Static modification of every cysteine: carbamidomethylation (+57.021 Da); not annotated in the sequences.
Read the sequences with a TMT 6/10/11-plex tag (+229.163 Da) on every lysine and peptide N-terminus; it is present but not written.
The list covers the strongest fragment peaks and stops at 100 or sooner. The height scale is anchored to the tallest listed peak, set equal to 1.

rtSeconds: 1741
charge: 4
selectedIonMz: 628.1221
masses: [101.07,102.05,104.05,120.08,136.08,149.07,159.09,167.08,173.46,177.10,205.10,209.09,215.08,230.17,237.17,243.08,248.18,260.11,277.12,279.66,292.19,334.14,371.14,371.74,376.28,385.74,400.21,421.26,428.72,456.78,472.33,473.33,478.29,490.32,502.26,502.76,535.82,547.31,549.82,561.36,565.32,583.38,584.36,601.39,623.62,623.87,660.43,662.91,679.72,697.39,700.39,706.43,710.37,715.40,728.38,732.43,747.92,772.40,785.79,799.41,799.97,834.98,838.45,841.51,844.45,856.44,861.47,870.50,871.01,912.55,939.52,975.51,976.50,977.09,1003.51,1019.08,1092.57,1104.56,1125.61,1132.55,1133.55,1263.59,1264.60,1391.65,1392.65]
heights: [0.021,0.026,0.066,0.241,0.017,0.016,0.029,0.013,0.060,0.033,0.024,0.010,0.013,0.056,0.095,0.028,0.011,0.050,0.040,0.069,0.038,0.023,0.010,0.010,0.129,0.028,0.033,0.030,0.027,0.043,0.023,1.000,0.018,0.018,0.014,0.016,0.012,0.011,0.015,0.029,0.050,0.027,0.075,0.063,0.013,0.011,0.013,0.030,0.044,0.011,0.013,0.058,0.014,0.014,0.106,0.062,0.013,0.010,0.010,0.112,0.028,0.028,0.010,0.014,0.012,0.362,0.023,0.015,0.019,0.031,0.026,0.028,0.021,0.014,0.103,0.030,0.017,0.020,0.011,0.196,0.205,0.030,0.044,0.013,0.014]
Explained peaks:
mz,ion
376.28,y1
473.33,y2
237.17,y2^2
662.91,y10^2
706.43,y11^2
834.98,y13^2
870.50,y14^2
279.66,b3^2
385.74,b5^2
841.51,b6
421.26,b6^2
912.55,b7
456.78,b7^2
549.82,b8^2
1019.08,b17^2
679.72,b17^3
747.92,b12-NH3^2
623.62,prec-H2O^4
623.87,prec-NH3^4
159.09,immonium W
230.17,tag ion
871.01,y14^2 M+1
Hits:
- RGDVLAAWSGIRPLVTDPK [0.90]
Modifications: only the fixed ones | Molecular formula: C108[13C]8H191N29[15N]2O30 | Error: +0.4 ppm | Explained intensity: 40% | Backbone bonds with an ion: 8 of 18 | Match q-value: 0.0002 | Source protein: Glycerol-3-phosphate dehydrogenase, mitochondrial (GPD2, P43304) | Protein positions: 391-409 | Species: Homo sapiens | Measured neutral mass: 2508.459 Da | Order not shown by the fragments: R1-D3, V4-L5, G10-D17

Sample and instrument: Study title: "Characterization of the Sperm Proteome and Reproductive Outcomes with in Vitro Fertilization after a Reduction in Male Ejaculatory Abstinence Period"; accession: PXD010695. Sample origin: Homo sapiens. The sample: material: sperm from semen; clinical group: normal. The proteins underwent trypsin digestion. Fragment spectra were generated by HCD and measured on Orbitrap Fusion.